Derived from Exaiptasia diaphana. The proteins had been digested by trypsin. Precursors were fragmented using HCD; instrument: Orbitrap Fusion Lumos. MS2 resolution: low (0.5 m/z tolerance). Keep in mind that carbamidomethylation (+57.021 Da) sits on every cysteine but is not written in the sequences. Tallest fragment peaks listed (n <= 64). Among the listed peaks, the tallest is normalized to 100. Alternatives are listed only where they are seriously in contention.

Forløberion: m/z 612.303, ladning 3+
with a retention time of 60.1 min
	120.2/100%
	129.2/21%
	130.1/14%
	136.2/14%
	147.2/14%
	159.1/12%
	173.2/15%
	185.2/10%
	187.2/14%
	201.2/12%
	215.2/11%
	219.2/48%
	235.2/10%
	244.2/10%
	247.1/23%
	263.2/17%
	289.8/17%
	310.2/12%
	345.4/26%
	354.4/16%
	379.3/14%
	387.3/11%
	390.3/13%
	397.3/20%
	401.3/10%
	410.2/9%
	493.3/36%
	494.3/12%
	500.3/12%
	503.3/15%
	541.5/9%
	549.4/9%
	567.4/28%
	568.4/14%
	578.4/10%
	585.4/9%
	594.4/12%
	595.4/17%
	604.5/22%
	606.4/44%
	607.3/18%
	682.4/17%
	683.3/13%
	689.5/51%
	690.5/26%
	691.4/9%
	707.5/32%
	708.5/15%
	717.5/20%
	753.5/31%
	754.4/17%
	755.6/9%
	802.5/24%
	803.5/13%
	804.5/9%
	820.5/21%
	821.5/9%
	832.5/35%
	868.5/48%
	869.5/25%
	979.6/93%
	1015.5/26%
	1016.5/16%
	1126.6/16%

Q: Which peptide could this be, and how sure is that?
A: [Acetyl]-AQHNITLFDADGLSYK
Certainty: confident
Alternative assignments: nothing close

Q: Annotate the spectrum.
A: Imm-F 120.2, b_6-H2O 689.5, y_8 868.5, b_5 606.4, b_4 493.3, b_6 707.5, y_7 753.5, y_5 567.4, b_6-H2O 13C 690.5, y_9 1015.5, y_8 13C 869.5, b_7-H2O 802.5, b_4(2+) 247.1, b_7 820.5, y_1-H2O 129.2, y_3 397.3, b_5 13C 607.3, y_6 682.4, y_7 13C 754.4, y_9 13C 1016.5, b_6(2+) 354.4, b_6 13C 708.5, Imm-Y 136.2, b_3 379.3, y_1 147.2, y_5 13C 568.4, y_2 310.2, b_4 13C 494.3, a_5 578.4, b_7 13C 821.5, y_5-H2O 549.4